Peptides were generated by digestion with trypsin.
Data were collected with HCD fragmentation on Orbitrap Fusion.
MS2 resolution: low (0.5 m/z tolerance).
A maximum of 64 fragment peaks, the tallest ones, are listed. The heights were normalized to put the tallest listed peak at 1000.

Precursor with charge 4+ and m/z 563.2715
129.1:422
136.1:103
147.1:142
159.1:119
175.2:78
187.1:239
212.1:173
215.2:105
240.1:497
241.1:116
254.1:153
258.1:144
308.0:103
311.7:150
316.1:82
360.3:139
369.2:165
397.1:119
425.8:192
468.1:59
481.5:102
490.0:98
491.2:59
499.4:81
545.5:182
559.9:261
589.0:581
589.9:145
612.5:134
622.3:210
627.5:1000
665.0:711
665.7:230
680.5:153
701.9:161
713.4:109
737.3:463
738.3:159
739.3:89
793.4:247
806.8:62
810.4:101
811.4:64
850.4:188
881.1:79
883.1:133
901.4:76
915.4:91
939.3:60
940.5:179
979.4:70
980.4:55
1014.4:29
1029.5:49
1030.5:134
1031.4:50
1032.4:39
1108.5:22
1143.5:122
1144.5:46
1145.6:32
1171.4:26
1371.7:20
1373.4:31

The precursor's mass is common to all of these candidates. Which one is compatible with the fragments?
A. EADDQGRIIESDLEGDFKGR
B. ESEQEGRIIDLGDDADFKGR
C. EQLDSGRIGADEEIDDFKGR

Final answer: C, EQLDSGRIGADEEIDDFKGR.

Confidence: almost certain
Interpreted peaks: {"y(1)": 175.2, "y(3)": 360.3, "y(4)²⁺": 254.1, "y(5)": 622.3, "y(5)²⁺": 311.7, "y(6)": 737.3, "y(6)²⁺": 369.2, "y(7)": 850.4, "y(7)²⁺": 425.8, "y(8)": 979.4, "y(9)": 1108.5, "y(10)²⁺": 612.5, "y(16)²⁺": 883.1, "y(16)³⁺": 589.0, "y(17)²⁺": 940.5, "y(18)³⁺": 665.0, "b(2)": 258.1, "y(2)-NH3": 215.2, "b(2)-H2O": 240.1, "b(4)-H2O": 468.1, "b(9)-NH3": 939.3, "b(19)-H2O²⁺": 1029.5, "y(17)³⁺ or b(12)-H2O²⁺": 627.5, "y(6) isotope": 738.3, "y(8) isotope": 980.4}